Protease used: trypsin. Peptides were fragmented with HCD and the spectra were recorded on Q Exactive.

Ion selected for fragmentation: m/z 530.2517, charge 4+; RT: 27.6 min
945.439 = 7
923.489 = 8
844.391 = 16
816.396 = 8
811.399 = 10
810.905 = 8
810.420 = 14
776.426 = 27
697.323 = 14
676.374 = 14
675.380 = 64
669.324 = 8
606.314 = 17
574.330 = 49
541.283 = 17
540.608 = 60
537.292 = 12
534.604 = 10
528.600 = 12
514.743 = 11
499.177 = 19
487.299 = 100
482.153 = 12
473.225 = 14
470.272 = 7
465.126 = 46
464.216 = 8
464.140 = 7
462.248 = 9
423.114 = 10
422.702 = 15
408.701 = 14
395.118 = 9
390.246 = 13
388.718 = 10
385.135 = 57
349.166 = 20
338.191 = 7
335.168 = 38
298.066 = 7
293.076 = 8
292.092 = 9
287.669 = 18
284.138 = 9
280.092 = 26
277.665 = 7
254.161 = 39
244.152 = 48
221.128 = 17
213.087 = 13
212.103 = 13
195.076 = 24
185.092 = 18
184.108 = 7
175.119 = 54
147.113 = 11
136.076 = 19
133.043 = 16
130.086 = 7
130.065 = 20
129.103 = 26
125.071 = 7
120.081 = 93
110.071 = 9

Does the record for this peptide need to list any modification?
Yes, report carbamidomethylation on C10.

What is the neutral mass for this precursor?
Result 2116.978 Da; calc: (m/z − 1.00728) × 4.

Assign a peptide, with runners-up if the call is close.
NPDGDPRPWC(cam)FTTSPSKR (0.99)

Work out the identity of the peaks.
- y4, 487.299
- immonium F, 120.081
- y6, 675.380
- y13 3+, 540.608
- int. PDGD, 385.135
- y1, 175.119
- y5, 574.330
- y4 2+, 244.152
- int. PR, 254.161
- y7, 776.426
- b2-NH3, 195.076
- b5, 499.177
- int. SP, 185.092
- y5 2+, 287.669
- immonium C(cam), 133.043
- int. PRPWC(cam)F, 844.391
- y13 2+, 810.420
- int. PRPWC(cam), 697.323
- y3, 390.246
- b2, 212.103
- int. PD, 213.087
- int. PRPW, 537.292
- b5-NH3, 482.153
- y7 2+, 388.718
- y8 2+, 462.248
- int. PW, 284.138
- y8, 923.489
- a2, 184.108
- y6 2+, 338.191
- y4-NH3, 470.272
- y16-NH3 2+, 945.439